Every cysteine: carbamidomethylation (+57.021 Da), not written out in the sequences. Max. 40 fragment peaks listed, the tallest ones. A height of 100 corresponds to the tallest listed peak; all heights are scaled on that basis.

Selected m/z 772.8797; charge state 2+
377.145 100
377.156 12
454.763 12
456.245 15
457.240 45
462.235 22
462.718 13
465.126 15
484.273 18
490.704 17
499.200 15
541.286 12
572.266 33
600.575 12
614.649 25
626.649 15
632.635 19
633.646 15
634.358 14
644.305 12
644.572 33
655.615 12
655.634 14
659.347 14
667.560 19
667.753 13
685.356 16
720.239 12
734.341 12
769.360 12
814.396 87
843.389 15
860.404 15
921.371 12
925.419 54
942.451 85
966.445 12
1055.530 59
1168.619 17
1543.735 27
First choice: FDNLLQEIDFYK
Probability correct: 99%
Mods: none | Formula: C73H105N15O22 | Monoisotopic mass: 1543.7559 Da | Precursor error: -7.1 ppm | Matched intensity: 58% | Bond coverage: 7 of 11 | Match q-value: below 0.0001 | Protein match: Keratin, type II cytoskeletal 1 (KRT1, G3N0V2) | Taxon: Bos taurus | Residues whose order the peaks leave open: F1-N3, F10-K12
Peak annotations: {"457.24": "y3", "572.27": "y4", "685.36": "y5", "814.40": "y6", "942.45": "y7", "1055.53": "y8", "1168.62": "y9", "377.15": "b3", "860.40": "b7", "925.42": "y7-NH3", "462.72": "y7-H2O++", "843.39": "b7-NH3", "456.25": "internal-DNLL", "484.27": "internal-LLQE"}

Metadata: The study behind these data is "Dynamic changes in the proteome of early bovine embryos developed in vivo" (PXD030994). Sample from Bos taurus. Proteolytic enzyme: trypsin. The peptides were measured on timsTOF Pro.